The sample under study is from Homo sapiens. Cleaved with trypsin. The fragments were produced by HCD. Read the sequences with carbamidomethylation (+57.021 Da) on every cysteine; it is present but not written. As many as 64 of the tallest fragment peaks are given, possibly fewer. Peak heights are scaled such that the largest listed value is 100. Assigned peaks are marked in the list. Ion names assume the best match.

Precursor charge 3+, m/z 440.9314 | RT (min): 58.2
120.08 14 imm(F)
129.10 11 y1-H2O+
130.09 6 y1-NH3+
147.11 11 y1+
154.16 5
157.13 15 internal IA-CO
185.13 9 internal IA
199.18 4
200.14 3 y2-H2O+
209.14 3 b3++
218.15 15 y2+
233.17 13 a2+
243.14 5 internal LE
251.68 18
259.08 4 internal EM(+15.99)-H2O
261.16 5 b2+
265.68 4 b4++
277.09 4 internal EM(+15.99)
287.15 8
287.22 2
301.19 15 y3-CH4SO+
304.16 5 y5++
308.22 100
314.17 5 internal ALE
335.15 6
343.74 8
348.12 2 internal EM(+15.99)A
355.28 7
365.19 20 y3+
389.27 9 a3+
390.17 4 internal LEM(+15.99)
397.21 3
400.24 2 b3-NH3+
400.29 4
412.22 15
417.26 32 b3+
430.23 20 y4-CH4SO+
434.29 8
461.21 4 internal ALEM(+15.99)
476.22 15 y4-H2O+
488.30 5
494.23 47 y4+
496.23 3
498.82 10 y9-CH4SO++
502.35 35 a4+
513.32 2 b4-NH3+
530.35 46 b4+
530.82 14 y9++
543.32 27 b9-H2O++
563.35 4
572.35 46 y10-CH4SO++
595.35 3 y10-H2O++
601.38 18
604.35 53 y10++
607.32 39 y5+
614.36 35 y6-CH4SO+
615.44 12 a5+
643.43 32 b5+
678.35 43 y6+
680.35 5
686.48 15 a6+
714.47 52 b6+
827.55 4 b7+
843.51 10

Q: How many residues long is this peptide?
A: A total of 11 residues.

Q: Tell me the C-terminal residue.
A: It is lysine (K).

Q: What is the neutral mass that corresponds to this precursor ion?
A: From (m/z − 1.00728) × 3 we get 1319.772 Da.

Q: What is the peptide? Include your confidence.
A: LFRLIALEM(+15.99)AK (prob. 99%)

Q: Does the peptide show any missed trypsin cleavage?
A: 1 in total, after R3.